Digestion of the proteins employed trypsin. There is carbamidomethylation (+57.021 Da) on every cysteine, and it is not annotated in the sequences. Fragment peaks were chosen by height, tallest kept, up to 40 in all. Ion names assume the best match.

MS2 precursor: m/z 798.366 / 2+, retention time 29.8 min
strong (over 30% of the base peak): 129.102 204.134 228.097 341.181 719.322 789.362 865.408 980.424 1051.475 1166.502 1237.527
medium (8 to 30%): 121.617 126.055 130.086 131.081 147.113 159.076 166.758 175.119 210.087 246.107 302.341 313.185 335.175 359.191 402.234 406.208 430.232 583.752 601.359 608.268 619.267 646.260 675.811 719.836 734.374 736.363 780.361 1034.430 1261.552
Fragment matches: y1 +K at 147.113, y2 +G at 204.134, y3 +M at 335.175, y4 +A at 406.208, y6 +SD at 608.268, y7 +K at 736.363, y8 +E at 865.408, y9 +D at 980.424, y10 +A at 1051.475, y11 +D at 1166.502, y11++ at 583.752, y12 +A at 1237.527, y12++ at 619.267, y13++ +L at 675.811, y14++ +S at 719.322, b2 +GT at 159.076, b3 +S at 246.107, b4 +L at 359.191, b5 +A at 430.232, b13 at 1261.552, y1-H2O at 129.102, y1-NH3 at 130.086, y10-NH3 at 1034.430, b3-H2O at 228.097, b4-H2O at 341.181, a2 at 131.081, a5 at 402.234, p-H2O++ at 789.362
Shortlist:
1. GTSLADADEKSDAMGK (99%)
Modifications: none
Chemical formula: C63H106N18O28S
Monoisotopic mass: 1594.7145 Da
Stretches of unproven order: G1-T2, S11-D12